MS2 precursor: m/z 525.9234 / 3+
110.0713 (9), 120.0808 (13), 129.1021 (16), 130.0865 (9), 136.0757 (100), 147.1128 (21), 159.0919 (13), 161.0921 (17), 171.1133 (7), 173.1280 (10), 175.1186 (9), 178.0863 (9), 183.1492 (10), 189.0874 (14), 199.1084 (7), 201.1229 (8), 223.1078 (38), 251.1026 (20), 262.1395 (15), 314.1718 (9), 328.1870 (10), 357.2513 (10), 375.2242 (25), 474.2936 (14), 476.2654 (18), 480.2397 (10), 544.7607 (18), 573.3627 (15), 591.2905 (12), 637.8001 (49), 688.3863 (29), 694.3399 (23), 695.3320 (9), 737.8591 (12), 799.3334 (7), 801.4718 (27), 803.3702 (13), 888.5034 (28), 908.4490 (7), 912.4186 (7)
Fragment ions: 175.1186 y1, 476.2654 y4, 591.2905 y5, 803.3702 y7, 480.2397 y8 2+, 544.7607 y9 2+, 637.8001 y10 2+, 694.3399 y11 2+, 737.8591 y12 2+, 189.0874 b2, 161.0921 a2, 159.0919 imm W
Peptide: TSLWERPDDLMGR (0.99)
Modifications: none
Molecular formula: C67H106N20O22S
Bonds covered: 9 of 12
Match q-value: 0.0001

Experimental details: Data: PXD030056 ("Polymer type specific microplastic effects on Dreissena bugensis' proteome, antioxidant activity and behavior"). In terms of species, the sample is from Dreissena rostriformis bugensis. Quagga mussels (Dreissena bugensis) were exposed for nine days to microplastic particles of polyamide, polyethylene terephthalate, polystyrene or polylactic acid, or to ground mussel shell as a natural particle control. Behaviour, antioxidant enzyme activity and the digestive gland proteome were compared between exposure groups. Sample details: material: digestive gland. The protein sample was treated with trypsin for digestion. Instrument | Q Exactive HF-X.